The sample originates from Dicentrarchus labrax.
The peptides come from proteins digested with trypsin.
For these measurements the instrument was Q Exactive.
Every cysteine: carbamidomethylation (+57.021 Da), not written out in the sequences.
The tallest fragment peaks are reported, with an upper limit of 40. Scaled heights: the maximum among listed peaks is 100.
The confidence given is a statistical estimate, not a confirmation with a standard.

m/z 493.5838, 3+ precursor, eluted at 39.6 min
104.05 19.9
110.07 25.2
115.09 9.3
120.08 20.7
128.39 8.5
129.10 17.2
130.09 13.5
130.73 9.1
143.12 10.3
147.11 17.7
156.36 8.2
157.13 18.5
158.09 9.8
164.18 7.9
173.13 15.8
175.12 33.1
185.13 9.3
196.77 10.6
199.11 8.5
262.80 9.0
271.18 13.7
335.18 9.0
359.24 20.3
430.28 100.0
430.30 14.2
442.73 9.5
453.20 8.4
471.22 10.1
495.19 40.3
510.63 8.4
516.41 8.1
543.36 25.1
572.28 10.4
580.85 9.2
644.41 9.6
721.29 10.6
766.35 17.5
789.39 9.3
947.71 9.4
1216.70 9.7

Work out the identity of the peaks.
175.12 is y1+ +R, 359.24 is y3+ +AI, 430.28 is y4+ +A, 543.36 is y5+ +L, 644.41 is y6+ +T, 495.19 is b6+, 721.29 is b8+ +PE, 158.09 is y1-NH3+, 271.18 is y2-NH3+, 157.13 is internal-LA-CO, 185.13 is internal-LA, 110.07 is imm H

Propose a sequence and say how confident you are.
  GGGHDAPENTLAAIR (prob. 0.99)

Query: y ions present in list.
y1, y3, y4, y5 and y6.

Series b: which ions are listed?
b6 and b8.

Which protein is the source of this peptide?
Glycerophosphodiester phosphodiesterase 1 (gde1, A0A8P4K575), residues 75 to 89.